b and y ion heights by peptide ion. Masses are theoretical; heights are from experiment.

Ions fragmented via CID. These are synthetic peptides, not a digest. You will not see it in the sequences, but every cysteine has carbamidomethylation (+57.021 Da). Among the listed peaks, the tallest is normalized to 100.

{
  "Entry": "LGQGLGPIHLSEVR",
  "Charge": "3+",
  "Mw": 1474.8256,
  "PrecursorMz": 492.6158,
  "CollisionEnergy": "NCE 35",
  "m_z": [171.113,175.119,245.635,274.187,299.171,356.193,370.706,403.230,427.248,437.251,469.277,475.775,504.285,526.298,537.309,560.827,589.338,601.830,603.346,653.367,681.878,740.405],
  "i": [7,2,1,9,15,6,13,2,2,3,20,26,80,3,1,35,100,1,11,22,71,5],
  "ann": ["b2","y1","y4++","y2","b3","b4","y6++","y3","y7++","b9++","b5","y8++","y9++","b6","b11++","y10++","y11++","b12++","y5","y12++","y13++","y6"]
}

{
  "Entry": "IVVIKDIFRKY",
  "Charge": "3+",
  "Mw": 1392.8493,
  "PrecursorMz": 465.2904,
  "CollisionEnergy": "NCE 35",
  "m_z": [213.160,363.719,485.279,541.821,542.847,591.356,640.890,668.434],
  "i": [4,8,4,4,4,100,7,3],
  "ann": ["b2","y5++","y7++","y8++","b9++","y9++","y10++","b6"]
}

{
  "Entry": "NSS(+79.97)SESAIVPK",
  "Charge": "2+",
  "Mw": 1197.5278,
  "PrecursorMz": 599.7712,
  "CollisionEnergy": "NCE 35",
  "m_z": [202.082,244.166,343.234,369.081,372.219,456.318,499.234,527.355,542.750,585.155,614.387,672.187,743.430,830.462,856.308,955.377,997.460,1052.430],
  "i": [8,100,73,8,4,13,10,16,78,8,22,3,12,21,32,88,20,14],
  "ann": ["b2","y2","y3","b3","y7++","y4","y9++","y5","y10++","b5","y6","b6","y7","y8","b8","b9","y9","b10"]
}

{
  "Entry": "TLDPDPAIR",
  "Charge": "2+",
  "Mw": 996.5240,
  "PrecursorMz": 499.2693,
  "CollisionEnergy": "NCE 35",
  "m_z": [215.139,330.166,334.690,392.203,456.293,542.246,668.373,783.400,823.420],
  "i": [33,50,4,29,8,4,73,100,2],
  "ann": ["b2","b3","y6++","y7++","y4","b5","y6","y7","b8"]
}

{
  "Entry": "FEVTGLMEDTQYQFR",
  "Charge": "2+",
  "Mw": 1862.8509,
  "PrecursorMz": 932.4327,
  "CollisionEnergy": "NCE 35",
  "m_z": [277.118,322.187,376.187,450.246,477.234,534.256,543.746,609.266,613.309,647.340,665.808,694.319,741.368,744.843,778.380,794.377,842.416,858.898,907.423,957.442,1022.450,1086.485,1123.498,1217.526,1251.556,1330.610,1387.631,1414.620,1488.679,1542.678,1587.747,1689.746],
  "i": [7,16,8,24,8,4,2,4,65,36,3,1,17,15,20,24,23,7,28,56,15,61,9,100,26,13,35,13,21,18,4,5],
  "ann": ["b2","y2","b3","y3","b4","b5","y8++","y9++","y4","b6","y10++","y11++","y5","y12++","b7","y13++","y6","y14++","b8","y7","b9","y8","b10","y9","b11","y10","y11","b12","y12","b13","y13","b14"]
}

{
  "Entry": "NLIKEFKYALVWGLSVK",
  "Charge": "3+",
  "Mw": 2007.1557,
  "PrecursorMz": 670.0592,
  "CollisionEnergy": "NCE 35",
  "m_z": [228.134,235.160,246.181,299.682,333.213,341.218,345.203,373.216,394.737,437.263,446.297,451.279,469.313,486.797,503.319,518.795,554.313,568.329,598.356,610.856,632.377,660.390,689.398,705.911,745.424,753.429,770.432,781.940,788.466,834.480,838.482,873.519,881.998,891.022,901.551,931.532,947.564,972.588,1036.583,1107.620,1135.651,1220.704,1319.772],
  "i": [2,2,2,2,11,2,3,2,7,3,6,3,10,3,51,6,40,5,9,51,17,77,100,9,11,53,14,19,49,3,29,12,27,4,30,5,3,7,2,5,5,6,3],
  "ann": ["b2","b4++","y2","b5++","y3","b3","y6++","b6++","y7++","b7++","y4","y8++","b4","y9++","y5","b8++","b9++","y10++","b5","b10++","y11++","b11++","y6","y12++","b6","b12++","y13++","b13++","y7","y14++","b14++","b7","b15++","y15++","y8","b16++","y16++","y9","b8","b9","y10","b10","b11"]
}

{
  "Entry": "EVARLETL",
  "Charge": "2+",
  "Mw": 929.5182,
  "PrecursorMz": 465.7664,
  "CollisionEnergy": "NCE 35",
  "m_z": [132.102,229.118,233.150,349.695,351.711,362.192,400.219,401.245,456.257,475.276,569.341,631.377,698.383,702.414,799.431],
  "i": [3,7,100,1,4,8,15,3,90,10,5,10,22,25,14],
  "ann": ["y1","b2","y2","b6++","y6++","y3","b7++","y7++","b4","y4","b5","y5","b6","y6","b7"]
}

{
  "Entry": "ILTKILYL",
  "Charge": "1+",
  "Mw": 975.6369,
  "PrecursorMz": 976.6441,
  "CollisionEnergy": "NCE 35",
  "m_z": [328.223,456.318,569.402,649.428,682.486,750.476,845.549,863.560],
  "i": [1,9,21,3,51,7,100,2],
  "ann": ["b3","b4","b5","y5","b6","y6","b7","y7"]
}

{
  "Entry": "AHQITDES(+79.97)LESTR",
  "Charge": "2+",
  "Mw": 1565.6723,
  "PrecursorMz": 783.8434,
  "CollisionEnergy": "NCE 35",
  "m_z": [276.167,337.162,363.199,386.665,398.185,450.246,451.187,481.684,492.241,538.226,551.294,559.224,605.325,615.766,666.321,679.795,748.325,772.324,795.363,901.366,1016.393,1075.446,1117.441,1204.488,1230.525,1291.520,1358.583,1392.568],
  "i": [8,100,55,4,10,71,8,7,39,12,24,7,38,5,92,9,61,48,22,26,34,4,93,34,40,6,20,3],
  "ann": ["y2","b3","y3","y6++","b7++","b4","y7++","b8++","y4","b9++","b5","y9++","y5","y10++","b6","y11++","y12++","y6","b7","y7","y8","b9","y9","b10","y10","b11","y11","b12"]
}

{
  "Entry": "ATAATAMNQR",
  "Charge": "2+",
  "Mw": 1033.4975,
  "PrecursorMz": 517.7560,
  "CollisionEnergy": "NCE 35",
  "m_z": [173.092,175.119,244.129,303.178,315.166,360.677,396.195,416.214,417.220,431.714,482.237,487.251,548.261,618.292,619.298,720.346,732.334,791.383,860.393,862.420],
  "i": [6,6,10,12,34,3,3,26,56,38,11,43,92,21,87,100,8,30,8,25],
  "ann": ["b2","y1","b3","y2","b4","y6++","y7++","b5","y3","y8++","y9++","b6","y4","b7","y5","y6","b8","y7","b9","y8"]
}

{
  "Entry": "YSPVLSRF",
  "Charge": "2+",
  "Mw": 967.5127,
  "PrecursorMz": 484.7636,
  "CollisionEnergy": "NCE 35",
  "m_z": [166.086,251.103,322.187,348.155,359.716,402.224,403.232,409.219,447.224,522.303,560.308,621.372,718.425,803.441],
  "i": [3,10,1,2,100,5,3,4,2,8,3,2,21,4],
  "ann": ["y1","b2","y2","b3","y6++","b7++","y7++","y3","b4","y4","b5","y5","y6","b7"]
}

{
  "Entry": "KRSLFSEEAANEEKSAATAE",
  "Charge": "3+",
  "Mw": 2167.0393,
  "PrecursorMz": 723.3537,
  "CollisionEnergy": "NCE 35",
  "m_z": [219.098,320.145,391.182,424.735,462.219,468.219,485.319,489.256,524.775,525.241,549.251,560.293,560.759,596.278,617.315,632.388,660.799,677.346,681.836,746.357,806.389,810.405,848.462,853.921,889.439,924.958,935.432,942.429,975.482,977.505,1011.000,1020.479,1048.542,1049.475,1119.579,1120.512,1191.549],
  "i": [6,4,4,3,1,1,1,8,8,6,3,17,10,1,22,6,6,8,32,17,12,15,4,6,51,90,8,1,100,7,75,7,4,12,4,6,1],
  "ann": ["y2","y3","y4","b7++","y5","y9++","b4","b8++","b9++","y10++","y6","b10++","y11++","y12++","b11++","b5","y13++","y7","b12++","b13++","y8","b14++","b7","b15++","b16++","b17++","y9","y18++","b18++","b8","b19++","y19++","b9","y10","b10","y11","y12"]
}

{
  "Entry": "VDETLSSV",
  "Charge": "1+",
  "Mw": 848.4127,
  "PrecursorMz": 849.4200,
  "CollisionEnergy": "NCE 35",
  "m_z": [292.150,344.145,405.234,445.193,506.282,558.277,635.325,645.309,732.341,750.352],
  "i": [3,8,6,9,9,100,6,39,53,4],
  "ann": ["y3","b3","y4","b4","y5","b5","y6","b6","b7","y7"]
}

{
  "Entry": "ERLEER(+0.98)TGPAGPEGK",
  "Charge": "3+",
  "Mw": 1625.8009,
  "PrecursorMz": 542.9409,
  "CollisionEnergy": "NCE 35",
  "m_z": [204.134,286.151,328.174,329.164,356.685,399.235,407.209,407.706,430.230,458.230,485.751,487.251,528.278,535.267,550.273,558.288,570.786,599.297,614.794,655.341,657.320,671.336,712.362,740.855,749.386,813.410,814.405,915.453,970.495,972.474],
  "i": [11,4,66,2,42,7,17,25,13,29,56,100,32,7,1,10,19,10,1,95,11,2,57,3,2,23,18,11,2,13],
  "ann": ["y2","b2","y7++","b5++","y8++","b3","y9++","b6++","y4","b7++","y10++","y5","b4","b9++","y11++","y6","b10++","b11++","y12++","y7","b5","y13++","y8","b14++","y14++","y9","b6","b7","y10","b8"]
}